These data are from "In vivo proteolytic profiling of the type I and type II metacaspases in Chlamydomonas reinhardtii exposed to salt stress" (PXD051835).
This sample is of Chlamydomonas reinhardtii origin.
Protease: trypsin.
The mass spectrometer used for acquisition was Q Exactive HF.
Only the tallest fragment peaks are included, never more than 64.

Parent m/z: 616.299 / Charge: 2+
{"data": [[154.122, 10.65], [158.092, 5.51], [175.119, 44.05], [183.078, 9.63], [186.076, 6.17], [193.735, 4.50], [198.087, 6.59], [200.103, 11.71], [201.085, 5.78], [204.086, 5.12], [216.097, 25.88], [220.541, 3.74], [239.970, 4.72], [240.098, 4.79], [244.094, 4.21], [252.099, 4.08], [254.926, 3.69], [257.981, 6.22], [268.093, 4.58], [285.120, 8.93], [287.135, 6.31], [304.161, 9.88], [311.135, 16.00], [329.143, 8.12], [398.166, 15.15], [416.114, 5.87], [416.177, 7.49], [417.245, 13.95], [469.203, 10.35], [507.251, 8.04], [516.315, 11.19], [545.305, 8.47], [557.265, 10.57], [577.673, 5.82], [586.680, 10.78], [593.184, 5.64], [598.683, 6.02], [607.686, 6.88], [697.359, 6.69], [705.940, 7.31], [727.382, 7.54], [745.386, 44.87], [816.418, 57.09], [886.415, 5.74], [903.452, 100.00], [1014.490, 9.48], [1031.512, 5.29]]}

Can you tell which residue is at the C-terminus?
It is arginine (R).

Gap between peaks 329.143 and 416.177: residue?
The two peaks differ by 87.034; this matches serine (S), residue mass 87.032.

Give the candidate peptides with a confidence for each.
[Acetyl]-ASQSAEAQIER
P(correct): 99%

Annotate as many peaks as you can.
903.45 (y8), 816.42 (y7), 745.39 (y6), 175.12 (y1), 216.10 (internal SQ), 311.14 (b3-18), 398.17 (b4-18), 417.25 (y3), 200.10 (internal AQ), 469.20 (b5-18), 304.16 (y2), 183.08 (b2-18), 1014.49 (y9-17), 545.31 (y4), 329.14 (b3), 507.25 (y9-18^2), 416.18 (b4), 198.09 (internal SQ-18), 287.14 (y2-17), 201.09 (b2), 886.42 (y8-17), 158.09 (y1-17), 1031.51 (y9)

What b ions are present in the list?
b2, b3 and b4.

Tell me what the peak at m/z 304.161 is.
The ion at m/z 304.161 is y2, corresponding to the last 2 residues (ER), charge 1+.